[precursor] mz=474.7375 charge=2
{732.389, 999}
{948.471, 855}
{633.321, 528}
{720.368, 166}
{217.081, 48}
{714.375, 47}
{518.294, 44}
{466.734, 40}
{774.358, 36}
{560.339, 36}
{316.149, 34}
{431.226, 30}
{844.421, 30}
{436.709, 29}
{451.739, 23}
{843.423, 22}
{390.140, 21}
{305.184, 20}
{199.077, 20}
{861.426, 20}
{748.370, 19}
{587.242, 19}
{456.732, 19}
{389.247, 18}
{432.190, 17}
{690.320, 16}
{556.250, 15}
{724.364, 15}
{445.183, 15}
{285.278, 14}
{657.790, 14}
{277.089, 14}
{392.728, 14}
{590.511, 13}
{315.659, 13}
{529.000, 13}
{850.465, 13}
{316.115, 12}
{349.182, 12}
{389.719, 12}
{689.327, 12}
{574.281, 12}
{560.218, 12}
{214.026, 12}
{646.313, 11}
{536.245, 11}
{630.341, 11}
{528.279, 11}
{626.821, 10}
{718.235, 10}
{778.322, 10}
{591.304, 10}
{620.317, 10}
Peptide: SEVDEK[hydroxyisobutyryl]R (prob. 90%)
Elemental formula: C38H65N11O17
Matched intensity: 54%
Bonds covered: 6 of 6
Source protein: Dystonin (Dst, Q91ZU6)
Residues: 1219-1225
Observed mass: 947.460 Da
Fragment ions: 217.081 b2 | 316.149 b3 | 389.247 y2 | 431.226 y6++ | 518.294 y3 | 560.218 b5 | 633.321 y4 | 714.375 y5-H2O | 732.389 y5 | 774.358 b6 | 843.423 y6-H2O | 844.421 y6-NH3 | 861.426 y6

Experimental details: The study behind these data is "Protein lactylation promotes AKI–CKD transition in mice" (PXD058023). The sample was taken from Mus musculus. Experimental condition: material: kidney. enzyme=trypsin. Data acquired on timsTOF Pro. Peaks come from MaxQuant's processed lists, in which most multiply charged fragments are given as 1+.